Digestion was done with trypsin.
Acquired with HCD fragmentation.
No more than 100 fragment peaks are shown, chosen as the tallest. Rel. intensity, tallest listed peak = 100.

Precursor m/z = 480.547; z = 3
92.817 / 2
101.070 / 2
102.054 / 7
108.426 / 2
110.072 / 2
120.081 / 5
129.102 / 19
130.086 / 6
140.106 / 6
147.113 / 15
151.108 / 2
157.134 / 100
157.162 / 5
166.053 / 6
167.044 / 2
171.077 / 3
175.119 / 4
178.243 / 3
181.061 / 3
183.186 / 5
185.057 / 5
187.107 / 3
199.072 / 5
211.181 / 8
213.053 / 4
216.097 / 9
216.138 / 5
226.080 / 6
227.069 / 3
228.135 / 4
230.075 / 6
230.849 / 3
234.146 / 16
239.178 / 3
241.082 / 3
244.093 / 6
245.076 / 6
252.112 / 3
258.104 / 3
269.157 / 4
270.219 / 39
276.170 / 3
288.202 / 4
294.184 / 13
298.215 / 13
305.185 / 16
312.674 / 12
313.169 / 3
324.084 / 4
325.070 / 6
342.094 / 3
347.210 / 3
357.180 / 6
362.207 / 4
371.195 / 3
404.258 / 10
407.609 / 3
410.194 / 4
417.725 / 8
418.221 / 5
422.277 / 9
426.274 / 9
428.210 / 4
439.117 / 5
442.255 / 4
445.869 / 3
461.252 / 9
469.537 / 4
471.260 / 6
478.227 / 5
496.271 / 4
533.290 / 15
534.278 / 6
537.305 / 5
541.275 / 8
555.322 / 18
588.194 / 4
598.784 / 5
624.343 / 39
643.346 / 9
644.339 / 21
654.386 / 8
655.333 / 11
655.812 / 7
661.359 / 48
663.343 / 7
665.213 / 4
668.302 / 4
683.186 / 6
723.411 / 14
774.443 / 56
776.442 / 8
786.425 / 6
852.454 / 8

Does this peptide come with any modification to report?
Nope.

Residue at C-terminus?
K (lysine).

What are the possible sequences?
1) NEDNDEVSDKFK: almost certain

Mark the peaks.
102.054 imm. E | 120.081 imm. F | 129.102 y1-H2O | 130.086 y1-NH3 | 147.113 y1 | 216.097 a2 | 226.080 b2-H2O | 227.069 b2-NH3 | 244.093 b2 | 269.157 y4(2+) | 276.170 y2-H2O | 294.184 y2 | 312.674 y5(2+) | 342.094 b3-NH3 | 362.207 y6(2+) | 417.725 y7-H2O(2+) | 418.221 y7-NH3(2+) | 422.277 y3 | 537.305 y4 | 541.275 y9(2+) | 588.194 b5 | 598.784 y10(2+) | 624.343 y5 | 723.411 y6 | 852.454 y7